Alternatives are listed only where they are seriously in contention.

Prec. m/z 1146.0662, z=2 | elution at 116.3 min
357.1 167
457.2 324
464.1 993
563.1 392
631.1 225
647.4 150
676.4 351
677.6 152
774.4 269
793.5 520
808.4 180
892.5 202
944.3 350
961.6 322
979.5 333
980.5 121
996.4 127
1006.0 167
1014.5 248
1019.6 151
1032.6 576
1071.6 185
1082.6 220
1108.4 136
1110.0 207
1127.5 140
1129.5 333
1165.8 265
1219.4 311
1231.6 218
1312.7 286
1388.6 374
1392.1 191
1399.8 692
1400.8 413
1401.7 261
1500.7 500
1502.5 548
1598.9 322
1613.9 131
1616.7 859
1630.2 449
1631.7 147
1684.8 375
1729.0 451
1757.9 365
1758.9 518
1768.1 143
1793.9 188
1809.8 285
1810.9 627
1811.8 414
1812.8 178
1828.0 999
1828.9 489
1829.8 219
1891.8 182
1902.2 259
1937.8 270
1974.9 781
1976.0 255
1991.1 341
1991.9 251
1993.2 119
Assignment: VESAFEQTSFDFNLIVYPGK, 0.99
Modified residues: none | Elemental formula: C107H155N23O33 | Calculated monoisotopic mass: 2290.1158 Da | Cleavages seen: 11 of 19 | Protein match: Surfactin synthase subunit 2 (srfAB, Q04747) | Taxon: Bacillus subtilis | Observed mass: 2290.118 Da | Order not shown by the fragments: V1-F5, E6-Q7, D11-F12, P18-K20
Interpreted peaks: y4 = 464.1, y5 = 563.1, y6 = 676.4, y6 iso1 = 677.6, b7-NH3 = 774.4, b8 = 892.5, b9 = 979.5, b9 iso1 = 980.5, b10-H2O = 1108.4, y10 = 1165.8, y11 = 1312.7, b12 = 1388.6, y12 = 1399.8, y12 iso1 = 1400.8, y13 = 1500.7, b13 = 1502.5, b15 = 1729.0, y15 = 1757.9, b16-H2O = 1809.8, b16 = 1828.0, b16 iso1 = 1828.9, b17 = 1991.1

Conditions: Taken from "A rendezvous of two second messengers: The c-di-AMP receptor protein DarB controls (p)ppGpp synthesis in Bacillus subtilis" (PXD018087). Material from Bacillus subtilis subsp. subtilis str. 168 was analysed. Experimental condition: strain: 168; material: affinity pull-down eluate; extract: SDS-PAGE gel band, in-gel trypsin digest. The proteins had been digested by trypsin. MS/MS fragmentation: CID. Expect fragment mass errors of up to 0.5 m/z.